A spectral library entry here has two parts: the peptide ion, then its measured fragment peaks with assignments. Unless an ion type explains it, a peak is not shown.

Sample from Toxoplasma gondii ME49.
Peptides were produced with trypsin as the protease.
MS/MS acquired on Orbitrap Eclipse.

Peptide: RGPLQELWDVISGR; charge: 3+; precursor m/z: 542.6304
102.055	11	imm(E)
159.092	50	imm(W)
175.118	15	y1
201.124	9	internal-IS
302.112	15	internal-WD
302.147	10	y3-NH3
319.173	37	y3
424.267	28	b4
432.257	55	y4
490.770	19	b8 2+
531.327	47	y5
552.327	31	b5
646.354	87	y6
653.375	22	a6
681.370	100	b6
766.457	16	a7
794.453	71	b7
832.434	76	y7
1095.554	31	b9
Confidence in the match: high

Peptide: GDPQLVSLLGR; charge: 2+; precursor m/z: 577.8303
86.096	16	imm(L/I)
101.071	6	imm(Q)
175.119	9	y1
198.124	10	internal-PQ-CO
226.119	63	internal-PQ
232.140	6	y2
339.202	20	internal-PQL
345.224	11	y3
483.292	32	y9-NH3 2+
491.808	72	y9 2+
511.255	12	b5
545.341	58	y5
644.412	73	y6
757.496	100	y7
868.529	8	y8-NH3
885.561	23	y8
982.617	14	y9
Confidence in the match: high